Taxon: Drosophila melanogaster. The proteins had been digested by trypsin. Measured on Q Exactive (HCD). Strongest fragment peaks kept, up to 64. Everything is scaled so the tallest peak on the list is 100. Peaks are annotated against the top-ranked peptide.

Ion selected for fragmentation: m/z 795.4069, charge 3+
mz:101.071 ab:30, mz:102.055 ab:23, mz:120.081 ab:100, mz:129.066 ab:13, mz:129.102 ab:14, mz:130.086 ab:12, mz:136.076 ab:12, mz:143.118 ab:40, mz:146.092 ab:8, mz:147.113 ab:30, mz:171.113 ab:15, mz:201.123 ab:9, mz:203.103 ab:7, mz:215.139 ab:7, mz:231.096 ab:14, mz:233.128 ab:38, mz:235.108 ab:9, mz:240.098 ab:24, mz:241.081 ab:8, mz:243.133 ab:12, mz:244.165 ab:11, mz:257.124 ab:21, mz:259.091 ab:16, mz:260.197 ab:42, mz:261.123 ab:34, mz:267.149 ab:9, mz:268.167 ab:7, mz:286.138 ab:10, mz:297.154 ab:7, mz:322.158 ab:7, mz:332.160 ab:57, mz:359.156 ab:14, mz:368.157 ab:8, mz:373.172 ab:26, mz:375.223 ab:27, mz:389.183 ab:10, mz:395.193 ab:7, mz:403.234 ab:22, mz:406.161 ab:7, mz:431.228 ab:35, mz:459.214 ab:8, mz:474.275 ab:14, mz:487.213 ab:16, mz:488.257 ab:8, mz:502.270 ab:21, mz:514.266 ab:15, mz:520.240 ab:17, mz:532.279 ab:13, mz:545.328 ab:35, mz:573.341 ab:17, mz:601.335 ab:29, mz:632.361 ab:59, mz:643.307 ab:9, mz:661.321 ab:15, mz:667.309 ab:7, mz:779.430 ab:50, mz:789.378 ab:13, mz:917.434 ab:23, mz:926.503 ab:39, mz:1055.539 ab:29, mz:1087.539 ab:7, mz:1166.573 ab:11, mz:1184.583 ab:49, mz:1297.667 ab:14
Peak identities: 147.11 is y1, 260.20 is y2, 375.22 is y3, 545.33 is y5, 632.36 is y6, 779.43 is y7, 926.50 is y8, 1055.54 is y9, 1184.58 is y10, 1297.67 is y11, 171.11 is b2, 268.17 is b3, 431.23 is b4, 502.27 is b5, 601.34 is b6, 1087.54 is b10, 129.10 is y1-H2O, 130.09 is y1-NH3, 1166.57 is y10-H2O, 143.12 is a2, 403.23 is a4, 573.34 is a6, 201.12 is int VT, 203.10 is int TE-CO, 215.14 is int IE-CO, 231.10 is int TE, 233.13 is int PY-CO, 235.11 is int YA, 241.08 is int EE-H2O, 243.13 is int IE, 257.12 is int QQ, 259.09 is int EE, 261.12 is int PY, 286.14 is int GLD, 332.16 is int PYA, 359.16 is int TEQ, 373.17 is int SGLD, 406.16 is int EEF, 487.21 is int TEQQ, 532.28 is int PYAVT, 661.32 is int PYAVTE, 101.07 is Imm-Q, 102.06 is Imm-E, 120.08 is Imm-F, 136.08 is Imm-Y
Candidate peptides:
1) GLPYAVTEQQIEEFFSGLDIK (prob. 0.99)
Error: +1.7 ppm; Explained intensity: 84%; Protein match: Glorund, isoform D (glo, A0ACD4DAT6); Precursor neutral mass: 2383.199 Da